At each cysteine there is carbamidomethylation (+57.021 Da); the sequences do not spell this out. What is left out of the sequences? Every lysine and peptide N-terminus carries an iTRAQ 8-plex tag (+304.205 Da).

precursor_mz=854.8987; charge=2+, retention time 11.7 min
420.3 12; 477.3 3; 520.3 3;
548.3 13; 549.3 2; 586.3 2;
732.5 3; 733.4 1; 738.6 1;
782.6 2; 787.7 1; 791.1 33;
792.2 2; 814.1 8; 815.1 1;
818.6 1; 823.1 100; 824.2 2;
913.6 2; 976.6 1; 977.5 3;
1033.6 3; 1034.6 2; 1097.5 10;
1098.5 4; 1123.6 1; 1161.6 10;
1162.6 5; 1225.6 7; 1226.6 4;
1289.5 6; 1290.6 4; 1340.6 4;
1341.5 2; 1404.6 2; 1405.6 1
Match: DGAPSPM(+15.99)M(+15.99)PNEAR
Reliability: 99%
PTMs: oxidation on M7 and oxidation on M8
Chemical formula: C62[13C]7H113N20[15N]O25S2
Monoisotopic mass: 1707.7863 Da
Explained intensity: 26%
Cleavages seen: 5 of 12
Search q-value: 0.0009
Protein match: DNA-directed RNA polymerase subunit beta (Polr2b, A6JCV0)
Protein positions: 102-114
Observed mass: 1707.783 Da
Labelled peaks:
420.3 b1
477.3 b2
520.3 a3
548.3 b3
549.3 b3 13C
586.3 y5
732.5 b5
977.5 y8
1123.6 b8
1161.6 y10
1162.6 y10 13C
1289.5 y12
1290.6 y12 13C

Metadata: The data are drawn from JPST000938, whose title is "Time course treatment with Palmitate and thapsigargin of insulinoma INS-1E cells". Organism(s): Rattus rattus. Experimental condition: material: INS-1E insulinoma cells; strain: INS-1E. enzyme=trypsin. Recorded with CID fragmentation (instrument: LTQ Orbitrap Velos). Fragment masses are of low resolution, good to about 0.5 m/z.